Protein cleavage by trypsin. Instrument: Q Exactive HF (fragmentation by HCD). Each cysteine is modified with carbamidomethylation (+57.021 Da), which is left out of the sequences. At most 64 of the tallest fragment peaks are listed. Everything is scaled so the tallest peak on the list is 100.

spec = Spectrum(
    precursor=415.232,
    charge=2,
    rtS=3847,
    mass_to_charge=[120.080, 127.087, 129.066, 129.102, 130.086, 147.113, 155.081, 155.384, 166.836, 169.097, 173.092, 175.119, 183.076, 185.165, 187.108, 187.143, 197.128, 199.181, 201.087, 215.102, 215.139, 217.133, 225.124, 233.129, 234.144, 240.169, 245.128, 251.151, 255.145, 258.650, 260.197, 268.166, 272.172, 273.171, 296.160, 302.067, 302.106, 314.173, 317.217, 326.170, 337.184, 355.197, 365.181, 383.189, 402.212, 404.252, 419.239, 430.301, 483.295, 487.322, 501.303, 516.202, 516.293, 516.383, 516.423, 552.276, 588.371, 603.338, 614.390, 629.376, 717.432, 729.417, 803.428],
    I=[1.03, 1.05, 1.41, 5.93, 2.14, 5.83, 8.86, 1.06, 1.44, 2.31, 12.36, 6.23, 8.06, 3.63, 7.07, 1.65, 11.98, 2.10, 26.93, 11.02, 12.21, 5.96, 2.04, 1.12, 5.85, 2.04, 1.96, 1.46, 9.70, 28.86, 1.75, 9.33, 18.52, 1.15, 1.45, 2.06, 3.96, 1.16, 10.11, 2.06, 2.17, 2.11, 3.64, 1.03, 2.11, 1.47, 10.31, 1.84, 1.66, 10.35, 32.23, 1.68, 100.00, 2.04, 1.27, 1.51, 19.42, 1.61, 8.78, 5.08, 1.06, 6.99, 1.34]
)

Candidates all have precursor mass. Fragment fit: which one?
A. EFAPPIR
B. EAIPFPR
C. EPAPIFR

Result: B, EAIPFPR.

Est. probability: 0.99
Peak annotations:
120.080 immonium F
173.092 a2
175.119 y1
183.076 b2-H2O
201.087 b2
217.133 internal PF-CO
245.128 internal PF
255.145 y2-NH3
258.650 y4 2+
272.172 y2
296.160 b3-H2O
314.173 b3
402.212 y3-NH3
419.239 y3
516.293 y4
629.376 y5